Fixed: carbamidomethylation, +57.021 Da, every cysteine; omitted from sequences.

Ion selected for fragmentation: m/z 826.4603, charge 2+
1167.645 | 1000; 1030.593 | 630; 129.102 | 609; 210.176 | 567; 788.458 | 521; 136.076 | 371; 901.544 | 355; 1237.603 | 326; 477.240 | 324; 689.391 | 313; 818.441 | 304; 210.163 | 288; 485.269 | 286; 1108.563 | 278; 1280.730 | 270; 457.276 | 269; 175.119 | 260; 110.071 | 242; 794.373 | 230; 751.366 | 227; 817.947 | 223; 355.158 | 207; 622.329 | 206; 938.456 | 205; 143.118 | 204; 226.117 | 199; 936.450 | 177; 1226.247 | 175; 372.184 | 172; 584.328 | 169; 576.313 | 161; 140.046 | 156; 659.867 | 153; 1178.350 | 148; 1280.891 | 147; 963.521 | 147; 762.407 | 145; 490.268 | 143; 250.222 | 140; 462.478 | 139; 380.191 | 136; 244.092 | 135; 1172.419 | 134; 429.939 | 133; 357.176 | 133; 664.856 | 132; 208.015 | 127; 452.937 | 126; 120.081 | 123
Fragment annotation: y1 +R (175.119); y5 (477.240); y6 +V (576.313); y7 +L (689.391); y8 +V (788.458); y9 +I (901.544); y10 +E (1030.593); y11 +H (1167.645); y11(2+) (584.328); y12 +I (1280.730); y14(2+) +NE (762.407); b3 +KNE (372.184); b4 +I (485.269); b5 +H (622.329); b6 +E (751.366); b8 +IV (963.521); b2-NH3 (226.117); b3-NH3 (355.158); a4 (457.276); parent-NH3(2+) (817.947); internal NE (244.092); internal NEI (357.176); internal EIH (380.191); imm H (110.071)
Candidates:
#1 KNEIHEIVLVGGSTR | 99%
Precursor error: +0.4 ppm | Explained intensity: 55% | Bonds covered: 10 of 14 | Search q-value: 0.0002 | Precursor neutral mass: 1650.906 Da | Order not shown by the fragments: N2-E3, G11-T14

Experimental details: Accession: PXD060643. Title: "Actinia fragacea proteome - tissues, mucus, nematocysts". Species of origin: Actinia fragacea. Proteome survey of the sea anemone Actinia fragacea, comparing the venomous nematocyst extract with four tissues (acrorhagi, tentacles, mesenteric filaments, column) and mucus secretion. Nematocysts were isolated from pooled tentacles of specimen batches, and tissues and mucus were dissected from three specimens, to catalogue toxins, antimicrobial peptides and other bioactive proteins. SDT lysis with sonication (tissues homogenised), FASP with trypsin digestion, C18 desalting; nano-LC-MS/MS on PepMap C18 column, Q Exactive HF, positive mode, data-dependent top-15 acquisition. Conditions of this sample: extract: SDT buffer protein extract, trypsin digest. Proteolysis: trypsin. Run on Q Exactive HF.